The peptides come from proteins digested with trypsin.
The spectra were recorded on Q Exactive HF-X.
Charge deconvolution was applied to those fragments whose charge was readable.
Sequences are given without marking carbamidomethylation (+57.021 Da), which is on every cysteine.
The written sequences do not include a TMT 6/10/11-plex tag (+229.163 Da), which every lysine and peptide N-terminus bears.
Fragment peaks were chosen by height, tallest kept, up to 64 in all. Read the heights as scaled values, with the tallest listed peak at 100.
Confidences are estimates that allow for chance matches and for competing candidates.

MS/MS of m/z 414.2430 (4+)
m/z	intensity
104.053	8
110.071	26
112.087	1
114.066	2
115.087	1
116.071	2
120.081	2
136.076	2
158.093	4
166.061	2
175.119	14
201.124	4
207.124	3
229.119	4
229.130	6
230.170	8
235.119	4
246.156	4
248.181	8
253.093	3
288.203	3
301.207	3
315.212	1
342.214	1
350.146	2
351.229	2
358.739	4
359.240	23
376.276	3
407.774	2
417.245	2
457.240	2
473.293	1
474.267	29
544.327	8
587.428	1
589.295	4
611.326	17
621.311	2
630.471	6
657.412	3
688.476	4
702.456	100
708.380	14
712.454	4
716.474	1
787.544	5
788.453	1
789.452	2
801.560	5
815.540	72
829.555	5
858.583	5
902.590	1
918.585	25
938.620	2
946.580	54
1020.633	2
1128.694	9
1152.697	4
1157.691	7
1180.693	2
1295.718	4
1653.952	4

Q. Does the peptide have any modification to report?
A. Modifications to report: none.

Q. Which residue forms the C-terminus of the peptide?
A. R, that is, arginine.

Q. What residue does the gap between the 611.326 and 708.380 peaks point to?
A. Observed difference: 97.054. Matching residue: proline (P). Residue mass: 97.053.

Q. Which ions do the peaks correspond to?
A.
175.119: y1+
246.156: y2+
359.240: y3+
474.267: y4+
611.326: y5+
708.380: y6+
587.428: b1+
702.456: b2+
815.540: b3+
946.580: b4+
1180.693: b6+
1295.718: b7+
158.093: y1-NH3+
229.130: y2-NH3+
342.214: y3-NH3+
457.240: y4-NH3+
787.544: a3+
918.585: a4+
1152.697: a6+
1653.952: p+
201.124: int DL-CO
207.124: int PH-CO
229.119: int DL
235.119: int PH
253.093: int HD
350.146: int PHD
104.053: imm. M
110.071: imm. H
112.087: imm. R-NH3
230.170: cleaved tag

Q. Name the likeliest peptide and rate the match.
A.
* KDLMPHDLAR, 99%

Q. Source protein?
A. Trifunctional enzyme subunit beta, mitochondrial (HADHB, P55084), residues 72 to 81.

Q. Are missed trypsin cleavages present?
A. 1 missed, following K1.

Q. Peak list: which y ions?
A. y1, y2, y3, y4, y5 and y6.

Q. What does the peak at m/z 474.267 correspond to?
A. The peak at m/z 474.267 is assigned to y4+, which represents the last 4 residues (DLAR), charge 1+.